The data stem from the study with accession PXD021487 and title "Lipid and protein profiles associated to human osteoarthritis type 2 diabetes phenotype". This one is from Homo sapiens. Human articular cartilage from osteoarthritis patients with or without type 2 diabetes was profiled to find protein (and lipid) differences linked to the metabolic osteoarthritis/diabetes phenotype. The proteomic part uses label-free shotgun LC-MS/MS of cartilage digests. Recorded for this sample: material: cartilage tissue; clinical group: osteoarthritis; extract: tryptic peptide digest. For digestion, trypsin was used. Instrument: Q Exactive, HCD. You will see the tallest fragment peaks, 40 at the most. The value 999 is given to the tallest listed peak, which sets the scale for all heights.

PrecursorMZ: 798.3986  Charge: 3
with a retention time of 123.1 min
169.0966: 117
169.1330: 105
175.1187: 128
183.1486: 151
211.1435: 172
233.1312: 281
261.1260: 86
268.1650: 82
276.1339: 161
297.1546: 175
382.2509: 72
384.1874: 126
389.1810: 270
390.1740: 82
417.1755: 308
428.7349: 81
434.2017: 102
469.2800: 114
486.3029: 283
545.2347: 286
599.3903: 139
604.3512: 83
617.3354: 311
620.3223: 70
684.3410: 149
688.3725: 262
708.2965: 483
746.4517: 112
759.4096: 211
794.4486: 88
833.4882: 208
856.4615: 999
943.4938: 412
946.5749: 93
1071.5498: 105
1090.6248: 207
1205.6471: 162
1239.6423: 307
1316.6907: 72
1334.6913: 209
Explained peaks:
* 856.4615 = y(9)
* 708.2965 = b(6)-17
* 943.4938 = y(10)
* 617.3354 = y(6)
* 417.1755 = b(4)-17
* 1239.6423 = y(13)
* 545.2347 = b(5)-17
* 688.3725 = y(7)
* 759.4096 = y(8)
* 297.1546 = internal-PAQ
* 276.1339 = internal-FQ
* 175.1187 = y(1)
* 384.1874 = internal-PAQS
* 169.0966 = internal-PA
* 1071.5498 = y(11)
* 434.2017 = b(4)
* 428.7349 = y(9)(2+)
* 620.3223 = y(13)(2+)
Match: QSAFQYLQSTPAQSPAAGTVQGR
Confidence in the match: 0.90
PTMs: none; Source protein: Cartilage intermediate layer protein 1 (CILP, O75339); Position in protein: 1127-1149; Residues whose order the peaks leave open: Q1-F4, Q5-T10, P11-A12, G18-G22